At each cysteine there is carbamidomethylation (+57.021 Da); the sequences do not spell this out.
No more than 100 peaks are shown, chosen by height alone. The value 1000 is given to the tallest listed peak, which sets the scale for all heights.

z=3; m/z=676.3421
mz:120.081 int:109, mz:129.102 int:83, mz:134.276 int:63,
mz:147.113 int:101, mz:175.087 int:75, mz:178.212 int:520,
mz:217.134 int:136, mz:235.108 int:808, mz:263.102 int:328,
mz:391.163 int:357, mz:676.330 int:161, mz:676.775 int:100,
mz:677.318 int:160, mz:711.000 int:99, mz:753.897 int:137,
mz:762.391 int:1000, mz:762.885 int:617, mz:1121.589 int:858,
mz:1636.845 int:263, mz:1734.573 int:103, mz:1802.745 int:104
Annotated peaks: 147.113 (y1), 1121.589 (y9), 762.391 (y13 2+), 1636.845 (y14), 263.102 (b2), 391.163 (b3), 129.102 (y1-H2O), 235.108 (a2), 120.081 (Imm-F)
Peptide matches:
#1 DFQLPFGTPTKLEYNEK	90%
Modified residues: none; Matched intensity: 63%; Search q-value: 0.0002; Source protein: Nitric oxide-associated protein 1 (LOC113493695, A0A7E5VGW6); Organism: Trichoplusia ni; Neutral mass: 2026.004 Da

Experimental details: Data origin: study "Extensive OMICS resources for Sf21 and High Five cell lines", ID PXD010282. Organisms in this study: Spodoptera frugiperda and Trichoplusia ni. Conditions of this sample: strain: High Five; material: cells; extract: tryptic peptides, high pH reversed-phase prefractionated; method: MaxQuant Andromeda peak list, HCD FTMS. Proteolysis was carried out with trypsin. These are deconvoluted peaks, so an ion of higher charge, the precursor included, can appear at its 1+ m/z.